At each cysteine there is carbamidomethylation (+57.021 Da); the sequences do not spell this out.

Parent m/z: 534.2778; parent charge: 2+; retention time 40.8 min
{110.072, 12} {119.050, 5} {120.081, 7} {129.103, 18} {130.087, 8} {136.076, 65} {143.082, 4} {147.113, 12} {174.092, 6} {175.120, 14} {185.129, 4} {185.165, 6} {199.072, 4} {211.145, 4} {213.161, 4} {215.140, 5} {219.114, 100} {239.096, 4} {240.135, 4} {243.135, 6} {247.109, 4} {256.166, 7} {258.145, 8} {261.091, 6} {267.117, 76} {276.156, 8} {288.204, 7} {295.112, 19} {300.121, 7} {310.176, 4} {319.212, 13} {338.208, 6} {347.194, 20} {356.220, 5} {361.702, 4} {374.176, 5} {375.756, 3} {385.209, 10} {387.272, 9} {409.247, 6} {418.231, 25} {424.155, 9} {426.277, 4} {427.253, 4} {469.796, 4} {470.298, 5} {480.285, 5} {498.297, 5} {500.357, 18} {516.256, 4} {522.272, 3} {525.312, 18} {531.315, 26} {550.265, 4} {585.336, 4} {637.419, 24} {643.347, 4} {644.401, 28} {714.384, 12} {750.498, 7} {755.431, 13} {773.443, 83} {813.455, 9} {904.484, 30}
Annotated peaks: 147.113 = y1, 276.156 = y2, 347.194 = y3, 418.231 = y4, 531.315 = y5, 644.401 = y6, 773.443 = y7, 904.484 = y8, 295.112 = b2, 424.155 = b3, 129.103 = y1-H2O, 130.087 = y1-NH3, 258.145 = y2-H2O, 755.431 = y7-H2O, 267.117 = a2, 143.082 = int AA, 185.129 = int LA, 215.140 = int EL-CO, 243.135 = int EL, 256.166 = int LAA, 261.091 = int ME, 338.208 = int ELL-H2O, 356.220 = int ELL, 374.176 = int MEL, 385.209 = int LAAE, 136.076 = imm. Y
Peptide call: YMELLAAEK (0.99)
Mods: none; Error: +3.9 ppm; Explained intensity: 58%; Neutral mass: 1066.541 Da; Residues the ladder does not order: none

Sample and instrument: Taxonomy: Homo sapiens. The spectra were recorded with HCD fragmentation.